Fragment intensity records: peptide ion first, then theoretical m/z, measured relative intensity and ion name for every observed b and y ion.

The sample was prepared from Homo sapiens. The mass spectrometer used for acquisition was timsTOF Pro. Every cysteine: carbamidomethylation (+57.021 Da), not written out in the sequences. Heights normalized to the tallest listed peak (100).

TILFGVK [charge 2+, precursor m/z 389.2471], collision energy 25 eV
{215.139, 10} "b2", {246.181, 9} "y2", {303.203, 29} "y3", {450.271, 53} "y4", {563.355, 100} "y5",
{676.439, 10} "y6"

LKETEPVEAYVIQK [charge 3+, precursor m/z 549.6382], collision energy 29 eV
{242.186, 19} "b2", {275.171, 8} "y2", {301.163, 38} "b5^2+", {325.697, 22} "y5^2+", {349.690, 31} "b6^2+",
{371.229, 35} "b3", {388.255, 88} "y3", {463.745, 26} "b8^2+", {472.277, 31} "b4", {487.324, 57} "y4",
{523.798, 50} "y9^2+", {588.319, 21} "y10^2+", {601.319, 50} "b5", {650.387, 57} "y5", {698.372, 21} "b6",
{721.424, 77} "y6", {797.440, 35} "b7", {850.467, 100} "y7", {926.483, 25} "b8", {949.535, 4} "y8",
{997.520, 13} "b9", {1046.588, 4} "y9"

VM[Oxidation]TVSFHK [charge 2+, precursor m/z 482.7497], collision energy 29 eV
{247.111, 5} "b2", {284.172, 44} "y2", {348.159, 25} "b3", {431.240, 18} "y3", {447.227, 4} "b4",
{518.272, 49} "y4", {617.341, 53} "y5", {718.388, 100} "y6", {818.387, 9} "b7", {865.424, 26} "y7"

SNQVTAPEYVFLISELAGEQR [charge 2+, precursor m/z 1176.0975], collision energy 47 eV
{330.141, 28} "b3", {429.209, 37} "b4", {432.220, 13} "y3", {489.242, 23} "y4", {530.257, 32} "b5",
{560.279, 14} "y5", {601.294, 100} "b6", {698.347, 47} "b7", {802.405, 17} "y7", {827.389, 50} "b8",
{889.437, 25} "y8", {1002.521, 14} "y9", {1089.521, 44} "b10", {1262.674, 45} "y11", {1349.674, 36} "b12",
{1361.742, 6} "y12"

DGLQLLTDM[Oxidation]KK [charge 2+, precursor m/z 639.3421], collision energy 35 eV
{275.208, 100} "y2", {286.140, 57} "b3", {414.198, 79} "b4", {422.243, 42} "y3", {527.282, 43} "b5",
{537.270, 41} "y4", {638.318, 84} "y5", {640.366, 76} "b6", {741.414, 54} "b7", {751.402, 63} "y6",
{856.441, 36} "b8", {864.486, 40} "y7", {992.544, 40} "y8"

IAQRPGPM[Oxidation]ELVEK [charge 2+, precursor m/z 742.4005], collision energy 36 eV
{276.155, 100} "y2", {375.224, 94} "y3", {469.288, 12} "b4", {488.308, 12} "y4", {623.362, 26} "b6",
{996.493, 59} "b9", {1015.513, 10} "y9", {1208.646, 27} "b11"

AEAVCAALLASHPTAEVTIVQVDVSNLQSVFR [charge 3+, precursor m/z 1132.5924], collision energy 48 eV
{272.124, 27} "b3", {322.187, 53} "y2", {371.193, 62} "b4", {508.288, 100} "y4", {531.223, 26} "b5",
{602.260, 55} "b6", {632.338, 39} "y11^2+", {636.346, 95} "y5", {673.297, 32} "b7", {696.367, 75} "y12^2+",
{745.902, 32} "y13^2+", {749.430, 34} "y6", {786.381, 47} "b8", {802.444, 25} "y14^2+", {846.425, 68} "b17^2+",
{863.473, 34} "y7", {896.949, 98} "b18^2+", {899.466, 11} "b9", {950.505, 34} "y8", {953.491, 88} "b19^2+",
{1003.025, 55} "b20^2+", {1049.574, 92} "y9", {1057.535, 40} "b11", {1067.054, 50} "b21^2+", {1101.592, 94} "y20^2+",
{1116.588, 25} "b22^2+", {1164.601, 28} "y10", {1174.102, 39} "b23^2+", {1194.594, 29} "b12", {1213.637, 67} "y22^2+",
{1223.636, 65} "b24^2+", {1263.669, 10} "y11", {1267.152, 74} "b25^2+", {1305.698, 26} "y24^2+", {1362.240, 40} "y25^2+",
{1380.715, 62} "b27^2+", {1391.728, 42} "y12", {1490.796, 10} "y13", {1513.292, 40} "y28^2+"